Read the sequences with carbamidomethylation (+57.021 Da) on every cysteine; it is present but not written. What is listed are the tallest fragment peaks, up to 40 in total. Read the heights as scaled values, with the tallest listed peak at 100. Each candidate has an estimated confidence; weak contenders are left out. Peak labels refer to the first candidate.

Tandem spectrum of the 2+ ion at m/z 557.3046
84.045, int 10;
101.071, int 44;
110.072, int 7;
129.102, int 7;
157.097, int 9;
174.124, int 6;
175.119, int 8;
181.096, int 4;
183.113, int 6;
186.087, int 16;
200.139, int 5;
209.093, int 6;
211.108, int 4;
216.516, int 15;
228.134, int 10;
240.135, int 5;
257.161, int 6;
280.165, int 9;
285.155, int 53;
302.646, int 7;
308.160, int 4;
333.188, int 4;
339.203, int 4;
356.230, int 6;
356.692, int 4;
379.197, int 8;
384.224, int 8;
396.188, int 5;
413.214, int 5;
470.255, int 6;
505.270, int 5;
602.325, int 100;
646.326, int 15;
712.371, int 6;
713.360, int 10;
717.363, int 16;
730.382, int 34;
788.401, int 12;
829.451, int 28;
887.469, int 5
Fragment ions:
y1 +R: 175.119
y3 +GT: 333.188
y5 +TA: 505.270
y6 +P: 602.325
y7 +Q: 730.382
y8 +V: 829.451
b2 +VG: 157.097
b3 +Q: 285.155
b4 +V: 384.224
y7-H2O: 712.371
y7-NH3: 713.360
y7-H2O²⁺: 356.692
y9-H2O²⁺: 470.255
a2: 129.102
a3: 257.161
a4: 356.230
GQ internal: 186.087
QV-CO internal: 200.139
QV internal: 228.134
GQVQ internal: 413.214
imm Q-NH3: 84.045
imm Q: 101.071
Plausible peptides:
  VGQVQPTAGTR (very strong)
Modified residues: none
Chemical formula: C46H80N16O16
Theoretical neutral mass: 1112.5938 Da
Explained intensity: 74%
Backbone bonds with an ion: 7 of 10
Precursor neutral mass: 1112.595 Da

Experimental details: Sample species: Echinococcus multilocularis. The enzyme used for digestion was trypsin. Fragmentation mode: HCD.